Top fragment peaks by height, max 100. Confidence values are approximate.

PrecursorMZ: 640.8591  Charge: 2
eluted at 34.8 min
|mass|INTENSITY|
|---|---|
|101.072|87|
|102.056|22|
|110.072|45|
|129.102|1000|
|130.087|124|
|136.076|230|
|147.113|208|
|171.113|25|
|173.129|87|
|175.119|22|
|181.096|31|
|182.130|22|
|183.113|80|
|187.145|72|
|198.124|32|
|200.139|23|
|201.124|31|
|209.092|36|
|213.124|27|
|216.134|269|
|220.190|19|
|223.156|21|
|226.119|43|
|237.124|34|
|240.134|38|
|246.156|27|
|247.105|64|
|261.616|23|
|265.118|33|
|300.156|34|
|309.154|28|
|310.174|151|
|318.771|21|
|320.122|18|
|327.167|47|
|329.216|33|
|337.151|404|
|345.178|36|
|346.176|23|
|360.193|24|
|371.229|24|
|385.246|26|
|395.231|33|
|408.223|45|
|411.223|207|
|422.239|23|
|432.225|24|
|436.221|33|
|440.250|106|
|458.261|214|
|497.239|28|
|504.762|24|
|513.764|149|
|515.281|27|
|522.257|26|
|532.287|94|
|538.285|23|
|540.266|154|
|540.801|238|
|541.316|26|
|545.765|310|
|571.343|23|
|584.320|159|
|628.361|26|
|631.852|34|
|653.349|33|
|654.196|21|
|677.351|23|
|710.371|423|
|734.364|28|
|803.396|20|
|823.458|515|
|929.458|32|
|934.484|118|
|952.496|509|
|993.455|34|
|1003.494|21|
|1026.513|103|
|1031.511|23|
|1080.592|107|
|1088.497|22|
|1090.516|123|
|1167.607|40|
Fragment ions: y1 +K = 147.113 | y2 +Y = 310.174 | y3 +T = 411.223 | y4 +E = 540.266 | y5 +I = 653.349 | y6 +G = 710.371 | y7 +L = 823.458 | y8 +E = 952.496 | y9 +K = 1080.592 | y9++ = 540.801 | y10++ +S = 584.320 | b2 +LS = 201.124 | b3 +K = 329.216 | b4 +E = 458.261 | b5 +L = 571.343 | b6 +G = 628.361 | b7++ +I = 371.229 | y1-H2O = 129.102 | y1-NH3 = 130.087 | y4-H2O = 522.257 | y8-H2O = 934.484 | y9-NH3++ = 532.287 | b2-H2O = 183.113 | b4-H2O = 440.250 | a2 = 173.129 | precursor-H2O++ = 631.852 | int. LG = 171.113 | int. SK-H2O = 198.124 | int. SK = 216.134 | int. TY-CO = 237.124 | int. TY-H2O = 247.105 | int. TY = 265.118 | int. ELG = 300.156 | int. SKE-H2O = 327.167 | int. SKE = 345.178 | imm E = 102.056 | imm Y = 136.076
Likeliest peptide: LSKELGIETYK (prob. 0.99)
Formula: C58H97N13O19
Precursor error: +1.0 ppm
Share of listed intensity explained: 71%
Taxon: Homo sapiens
Precursor neutral mass: 1279.704 Da

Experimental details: Species: Homo sapiens. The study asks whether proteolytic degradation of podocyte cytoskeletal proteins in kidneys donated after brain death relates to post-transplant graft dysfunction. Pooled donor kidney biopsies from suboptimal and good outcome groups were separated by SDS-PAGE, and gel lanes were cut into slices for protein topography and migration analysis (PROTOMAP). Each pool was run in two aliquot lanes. The sample: run type: fraction series; material: kidney cortex biopsy, pooled; fraction: gel slice 12. The digesting enzyme was trypsin. The instrument was Q Exactive HF.